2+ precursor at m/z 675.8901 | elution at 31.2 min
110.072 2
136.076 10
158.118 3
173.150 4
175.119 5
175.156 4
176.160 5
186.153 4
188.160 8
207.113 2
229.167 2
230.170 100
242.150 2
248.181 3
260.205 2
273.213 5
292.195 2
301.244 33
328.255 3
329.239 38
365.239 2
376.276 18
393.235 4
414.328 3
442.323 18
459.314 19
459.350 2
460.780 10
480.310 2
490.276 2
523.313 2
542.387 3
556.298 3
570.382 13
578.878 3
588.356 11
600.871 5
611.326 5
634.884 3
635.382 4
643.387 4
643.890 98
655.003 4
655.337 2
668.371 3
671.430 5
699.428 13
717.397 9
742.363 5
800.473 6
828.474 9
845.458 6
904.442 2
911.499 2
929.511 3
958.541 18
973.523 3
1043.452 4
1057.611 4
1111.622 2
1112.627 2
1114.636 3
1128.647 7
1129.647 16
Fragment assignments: {"intact tag": 230.170, "a1": 301.244, "b1": 329.239, "y1": 376.276, "a2": 414.328, "b2": 442.323, "y2-CH4SO": 459.314, "y2": 523.313, "a3": 542.387, "b3": 570.382, "y3-CH4SO": 588.356, "precursor-CH4SO 2+": 643.890, "a4": 671.430, "b4": 699.428, "y4-CH4SO": 717.397, "a5": 800.473, "b5": 828.474, "y5-CH4SO": 845.458, "b6-CH4SO": 911.499, "y6-CH4SO": 958.541}
Interpretation: (+229.16)-VLQEEM(+15.99)K(+229.16)
Match probability: 99%
Next best: -
Chemical formula: C53[13C]8H105N11[15N]2O18S | Calculated mass: 1349.7630 Da | Explained intensity: 71% | Cleavages seen: 6 of 6 | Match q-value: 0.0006 | Organism: Mus musculus | Observed mass: 1349.766 Da | Residues the ladder does not order: none

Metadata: Sample organism: Mus musculus. Recorded for this sample: strain: C57BL/6 background; material: tibialis anterior muscle; health: mixed: healthy and Duchenne muscular dystrophy models; time: 16 weeks of age; multiplexed genotypes: wild type, mdx, mdx52 (3 mice each); fraction: IEF fraction 53. The proteins were cleaved with trypsin. Which instrument and fragmentation? Q Exactive and HCD.